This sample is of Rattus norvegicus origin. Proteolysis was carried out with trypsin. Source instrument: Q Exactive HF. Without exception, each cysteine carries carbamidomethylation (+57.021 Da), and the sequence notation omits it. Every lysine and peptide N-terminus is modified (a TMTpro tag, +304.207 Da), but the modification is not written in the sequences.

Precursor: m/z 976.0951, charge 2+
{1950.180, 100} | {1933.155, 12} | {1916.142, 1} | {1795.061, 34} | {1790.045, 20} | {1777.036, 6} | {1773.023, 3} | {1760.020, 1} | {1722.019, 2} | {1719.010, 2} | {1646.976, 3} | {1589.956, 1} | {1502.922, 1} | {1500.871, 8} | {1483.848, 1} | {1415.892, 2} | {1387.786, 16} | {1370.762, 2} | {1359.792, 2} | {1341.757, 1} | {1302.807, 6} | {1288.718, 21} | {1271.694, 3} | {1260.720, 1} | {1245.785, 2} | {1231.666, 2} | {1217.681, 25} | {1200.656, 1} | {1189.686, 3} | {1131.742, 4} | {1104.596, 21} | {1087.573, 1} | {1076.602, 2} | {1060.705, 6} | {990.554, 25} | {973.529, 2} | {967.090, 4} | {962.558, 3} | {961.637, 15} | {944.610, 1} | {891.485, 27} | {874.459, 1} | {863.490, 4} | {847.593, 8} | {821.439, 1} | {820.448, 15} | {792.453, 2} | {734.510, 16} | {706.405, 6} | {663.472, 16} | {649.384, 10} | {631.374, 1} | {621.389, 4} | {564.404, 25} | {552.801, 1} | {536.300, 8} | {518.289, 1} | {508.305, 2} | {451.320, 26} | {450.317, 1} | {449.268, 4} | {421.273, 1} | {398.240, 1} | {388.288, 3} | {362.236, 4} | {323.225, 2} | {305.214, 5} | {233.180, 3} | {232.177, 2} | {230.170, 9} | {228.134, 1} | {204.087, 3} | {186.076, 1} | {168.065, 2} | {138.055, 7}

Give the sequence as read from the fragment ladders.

Precursor (2+) at m/z 976.0951: neutral mass 1950.176 Da.

y-ion ladder, read starting at the C-terminus, from H2O plus a proton (19.018):
y1 451.320: +432.302 = K(+304.21)
y2 564.404: +113.084 = L/I
y3 663.472: +99.068 = V
y4 734.510: +71.038 = A
y5 847.593: +113.083 = L/I
y6 961.637: +114.044 = N
y7 1060.705: +99.068 = V
y8 1131.742: +71.037 = A
y9 1245.785: +114.043 = N
y10 1302.807: +57.022 = G
y11 1415.892: +113.085 = L/I
y12 1502.922: +87.030 = S
y13 1589.956: +87.034 = S
Last y -> MH+ (whole peptide): 361.23 = G with the terminal +304.21

b ladder, starting at 1.007 for a proton, read from the N-terminus:
b1 362.236: +361.229 = G with the terminal +304.21
b2 449.268: +87.032 = S
b3 536.300: +87.032 = S
b4 649.384: +113.084 = L/I
b5 706.405: +57.021 = G
b6 820.448: +114.043 = N
b7 891.485: +71.037 = A
b8 990.554: +99.069 = V
b9 1104.596: +114.042 = N
b10 1217.681: +113.085 = L/I
b11 1288.718: +71.037 = A
b12 1387.786: +99.068 = V
b13 1500.871: +113.085 = L/I
Delta mass, final b ion to full peptide (MH+ minus water): 432.30 = K(+304.21)

Matched to GSSLGNAVNLAVLK, 1950.176 Da calc. These steps cannot tell L from I.

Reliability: 99%
Fragment matches: y1 (451.320), y2 (564.404), y3 (663.472), y4 (734.510), y5 (847.593), y6 (961.637), y7 (1060.705), y8 (1131.742), y9 (1245.785), y10 (1302.807), y11 (1415.892), y12 (1502.922), y13 (1589.956), b1 (362.236), b2 (449.268), b3 (536.300), b4 (649.384), b5 (706.405), b6 (820.448), b7 (891.485), b8 (990.554), b9 (1104.596), b10 (1217.681), b11 (1288.718), b12 (1387.786), b13 (1500.871), y6-NH3 (944.610), b3-H2O (518.289), b4-H2O (631.374), b7-NH3 (874.459), b8-NH3 (973.529), b9-NH3 (1087.573), b10-NH3 (1200.656), b11-NH3 (1271.694), b12-NH3 (1370.762), b13-NH3 (1483.848), a2 (421.273), a3 (508.305), a4 (621.389), a6 (792.453), a7 (863.490), a8 (962.558), a9 (1076.602), a10 (1189.686), a11 (1260.720), a12 (1359.792), precursor-H2O++ (967.090), int(NL) (228.134), int(AVNL) (398.240), intact tag (305.214)